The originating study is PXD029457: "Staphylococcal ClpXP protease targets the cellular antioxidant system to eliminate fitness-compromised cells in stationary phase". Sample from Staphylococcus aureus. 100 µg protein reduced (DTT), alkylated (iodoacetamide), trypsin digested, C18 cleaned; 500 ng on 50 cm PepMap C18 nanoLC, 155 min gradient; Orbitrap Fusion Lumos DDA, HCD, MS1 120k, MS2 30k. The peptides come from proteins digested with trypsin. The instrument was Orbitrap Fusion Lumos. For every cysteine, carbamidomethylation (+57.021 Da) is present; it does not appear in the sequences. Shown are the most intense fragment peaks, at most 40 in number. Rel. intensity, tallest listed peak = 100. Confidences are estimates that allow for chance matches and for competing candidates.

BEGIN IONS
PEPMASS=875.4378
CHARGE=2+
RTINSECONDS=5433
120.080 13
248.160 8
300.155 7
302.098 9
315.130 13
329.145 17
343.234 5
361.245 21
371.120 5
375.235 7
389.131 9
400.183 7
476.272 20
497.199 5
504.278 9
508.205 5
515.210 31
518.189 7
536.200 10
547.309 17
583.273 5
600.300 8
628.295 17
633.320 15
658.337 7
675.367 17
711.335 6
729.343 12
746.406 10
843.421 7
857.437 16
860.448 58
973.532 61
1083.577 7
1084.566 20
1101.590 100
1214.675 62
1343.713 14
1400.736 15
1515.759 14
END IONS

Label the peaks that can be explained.
Imm-F 120.080; int. GEI 300.155; int. DGE 302.098; y3 375.235; int. SDGE 389.131; y4 504.278; a5 508.205; b5-H2O 518.189; b5 536.200; y5 633.320; y6 746.406; y7-NH3 843.421; y7 860.448; y8 973.532; y9-H2O 1083.577; y9-NH3 1084.566; y9 1101.590; y10 1214.675; y11 1343.713; y12 1400.736; y13 1515.759

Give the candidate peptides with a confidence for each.
#1 FSDGEIQINIEESIR: almost certain